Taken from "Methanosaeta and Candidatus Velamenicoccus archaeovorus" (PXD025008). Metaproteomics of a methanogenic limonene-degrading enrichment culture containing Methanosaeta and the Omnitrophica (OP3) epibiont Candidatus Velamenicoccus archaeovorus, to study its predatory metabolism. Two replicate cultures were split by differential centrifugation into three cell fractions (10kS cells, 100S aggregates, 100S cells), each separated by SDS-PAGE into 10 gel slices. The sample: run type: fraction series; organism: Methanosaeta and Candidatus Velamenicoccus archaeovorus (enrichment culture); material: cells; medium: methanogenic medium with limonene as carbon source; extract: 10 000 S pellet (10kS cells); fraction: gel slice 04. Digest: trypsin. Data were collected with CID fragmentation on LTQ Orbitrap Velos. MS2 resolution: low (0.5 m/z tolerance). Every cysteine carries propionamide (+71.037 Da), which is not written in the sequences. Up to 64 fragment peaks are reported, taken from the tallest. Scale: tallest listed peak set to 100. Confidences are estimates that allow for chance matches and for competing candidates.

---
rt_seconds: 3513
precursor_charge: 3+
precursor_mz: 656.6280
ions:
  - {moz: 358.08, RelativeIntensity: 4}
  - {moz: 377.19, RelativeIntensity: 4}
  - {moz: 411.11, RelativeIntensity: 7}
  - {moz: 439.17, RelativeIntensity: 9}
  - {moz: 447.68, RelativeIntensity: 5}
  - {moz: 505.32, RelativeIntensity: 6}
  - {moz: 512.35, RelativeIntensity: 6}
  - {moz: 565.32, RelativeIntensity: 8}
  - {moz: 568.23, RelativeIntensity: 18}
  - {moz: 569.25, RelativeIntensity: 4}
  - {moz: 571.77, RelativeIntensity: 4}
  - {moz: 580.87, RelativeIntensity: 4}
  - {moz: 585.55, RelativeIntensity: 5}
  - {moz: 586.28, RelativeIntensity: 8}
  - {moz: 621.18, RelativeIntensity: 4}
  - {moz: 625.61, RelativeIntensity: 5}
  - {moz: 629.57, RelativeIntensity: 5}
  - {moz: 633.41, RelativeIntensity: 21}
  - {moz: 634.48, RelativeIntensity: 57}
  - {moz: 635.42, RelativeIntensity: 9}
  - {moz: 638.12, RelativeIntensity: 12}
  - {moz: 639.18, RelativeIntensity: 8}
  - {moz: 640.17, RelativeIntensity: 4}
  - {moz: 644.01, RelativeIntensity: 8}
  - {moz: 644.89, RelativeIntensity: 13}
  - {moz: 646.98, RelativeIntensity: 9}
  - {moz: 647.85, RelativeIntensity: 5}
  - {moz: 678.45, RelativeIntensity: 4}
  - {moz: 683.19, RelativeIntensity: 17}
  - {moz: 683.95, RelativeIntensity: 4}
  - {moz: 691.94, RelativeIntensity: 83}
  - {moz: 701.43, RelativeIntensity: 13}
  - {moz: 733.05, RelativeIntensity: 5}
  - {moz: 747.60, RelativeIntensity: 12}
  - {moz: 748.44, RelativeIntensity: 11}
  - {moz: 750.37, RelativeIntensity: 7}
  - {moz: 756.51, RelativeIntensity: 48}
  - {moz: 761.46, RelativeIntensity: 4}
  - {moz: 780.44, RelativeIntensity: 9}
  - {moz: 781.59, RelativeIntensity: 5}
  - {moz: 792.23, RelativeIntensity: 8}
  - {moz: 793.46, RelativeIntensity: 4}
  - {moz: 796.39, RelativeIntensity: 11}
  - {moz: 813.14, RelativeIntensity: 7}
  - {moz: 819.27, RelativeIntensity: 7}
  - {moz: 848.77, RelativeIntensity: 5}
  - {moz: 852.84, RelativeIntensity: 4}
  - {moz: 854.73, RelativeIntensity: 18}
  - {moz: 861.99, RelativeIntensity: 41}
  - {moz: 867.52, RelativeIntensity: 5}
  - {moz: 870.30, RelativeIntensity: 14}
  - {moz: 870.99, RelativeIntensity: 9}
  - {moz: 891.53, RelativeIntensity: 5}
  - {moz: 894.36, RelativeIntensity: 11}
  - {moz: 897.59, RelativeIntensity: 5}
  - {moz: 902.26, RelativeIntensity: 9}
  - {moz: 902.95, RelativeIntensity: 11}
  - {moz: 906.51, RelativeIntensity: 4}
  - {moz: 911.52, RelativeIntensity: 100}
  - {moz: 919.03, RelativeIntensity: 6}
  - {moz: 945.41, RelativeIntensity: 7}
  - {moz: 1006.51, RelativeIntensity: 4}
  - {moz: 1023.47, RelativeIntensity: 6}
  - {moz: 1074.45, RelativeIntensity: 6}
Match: EVDLEDPFENM[+15.9949]GAQMVK [99%]
Theoretical neutral mass: 1966.8652 Da; Error: -1.6 ppm; Matched intensity: 64%; Bond coverage: 13 of 16; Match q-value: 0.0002; Observed mass: 1966.862 Da
Fragment matches: 911.52 b16++, 691.94 y12++, 634.48 y11++, 756.51 y13++, 861.99 b15++, 633.41 y6+, 568.23 b5-H2O+, 870.30 y15++, 701.43 b6+, 747.60 y13-H2O++, 796.39 b14++, 894.36 y8+, 780.44 y7+, 586.28 b5+, 813.14 y14++, 945.41 b8+, 1074.45 b9+, 505.32 y4+, 512.35 y9++, 1023.47 y9+, 781.59 y7+ isotope, 569.25 b5-H2O+ isotope, 377.19 y3+